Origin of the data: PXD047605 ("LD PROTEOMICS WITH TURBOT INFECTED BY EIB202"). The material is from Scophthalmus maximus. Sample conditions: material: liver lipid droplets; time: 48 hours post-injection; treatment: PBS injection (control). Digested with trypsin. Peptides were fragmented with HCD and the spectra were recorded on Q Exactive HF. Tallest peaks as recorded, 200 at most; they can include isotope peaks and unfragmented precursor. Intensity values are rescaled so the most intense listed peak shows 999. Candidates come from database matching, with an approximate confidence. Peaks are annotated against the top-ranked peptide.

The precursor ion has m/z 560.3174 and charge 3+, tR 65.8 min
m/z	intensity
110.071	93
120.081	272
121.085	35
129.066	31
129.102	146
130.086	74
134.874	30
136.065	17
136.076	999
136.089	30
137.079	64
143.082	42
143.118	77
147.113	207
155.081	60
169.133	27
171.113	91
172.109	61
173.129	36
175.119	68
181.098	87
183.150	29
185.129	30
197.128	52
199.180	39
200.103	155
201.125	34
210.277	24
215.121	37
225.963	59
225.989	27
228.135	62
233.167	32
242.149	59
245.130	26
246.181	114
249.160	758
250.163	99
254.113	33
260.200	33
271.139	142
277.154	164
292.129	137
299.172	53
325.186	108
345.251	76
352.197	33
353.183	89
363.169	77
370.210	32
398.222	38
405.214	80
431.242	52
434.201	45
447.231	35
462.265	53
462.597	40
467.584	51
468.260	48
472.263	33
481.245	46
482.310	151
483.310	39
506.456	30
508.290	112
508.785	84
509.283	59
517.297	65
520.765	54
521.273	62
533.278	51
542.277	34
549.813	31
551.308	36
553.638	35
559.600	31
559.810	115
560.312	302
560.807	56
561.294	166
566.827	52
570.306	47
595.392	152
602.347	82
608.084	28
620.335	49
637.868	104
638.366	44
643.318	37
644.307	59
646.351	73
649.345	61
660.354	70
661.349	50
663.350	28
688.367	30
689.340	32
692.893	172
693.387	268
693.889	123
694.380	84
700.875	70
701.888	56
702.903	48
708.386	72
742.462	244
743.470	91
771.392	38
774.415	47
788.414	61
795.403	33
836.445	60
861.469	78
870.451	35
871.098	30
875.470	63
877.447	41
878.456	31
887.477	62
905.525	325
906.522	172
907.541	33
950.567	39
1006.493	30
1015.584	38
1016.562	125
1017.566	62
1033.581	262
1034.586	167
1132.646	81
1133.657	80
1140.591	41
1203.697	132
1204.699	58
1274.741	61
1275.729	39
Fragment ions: 147.113 [y1+]; 246.181 [y2+]; 345.251 [y3+]; 173.129 [y3++]; 482.310 [y4+]; 595.392 [y5+]; 742.462 [y6+]; 905.525 [y7+]; 1033.581 [y8+]; 517.297 [y8++]; 1132.646 [y9+]; 566.827 [y9++]; 1203.697 [y10+]; 602.347 [y10++]; 1274.741 [y11+]; 637.868 [y11++]; 701.888 [y12++]; 277.154 [b2+]; 405.214 [b3+]; 646.351 [b6+]; 774.415 [b7+]; 129.102 [y1-H2O+]; 130.086 [y1-NH3+]; 1016.562 [y8-NH3+]; 508.785 [y8-NH3++]; 693.387 [y12-NH3++]; 708.386 [b12-H2O++]; 249.160 [a2+]; 560.312 [precursor+++]; 143.082 [internal AA]; 143.118 [internal AV-CO]; 171.113 [internal AV]; 172.109 [internal QA-CO]; 200.103 [internal QA]; 228.135 [internal VQ]; 242.149 [internal AAV]; 271.139 [internal QAA]; 292.129 [internal YQ]; 299.172 [internal AVQ]; 363.169 [internal YQA]; 370.210 [internal QAAV]; 398.222 [internal FLH]; 434.201 [internal YQAA]; 110.071 [immonium H]; 120.081 [immonium F]; 136.076 [immonium Y]; 121.085 [immonium F M+1]; 137.079 [immonium Y M+1]; 250.163 [a2+ M+1]; 483.310 [y4+ M+1]; 509.283 [y8-NH3++ M+1]; 638.366 [y11++ M+1]; 693.889 [y12-NH3++ M+1]; 743.470 [y6+ M+1]; 906.522 [y7+ M+1]; 1017.566 [y8-NH3+ M+1]; 1034.586 [y8+ M+1]; 1133.657 [y9+ M+1]; 1204.699 [y10+ M+1]
Proposed sequence: LYQAAVQYFLHVVK (secure)
Elemental formula: C82H123N19O19 | Calculated monoisotopic mass: 1677.9243 Da | Explained intensity: 67% | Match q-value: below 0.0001 | Precursor neutral mass: 1677.930 Da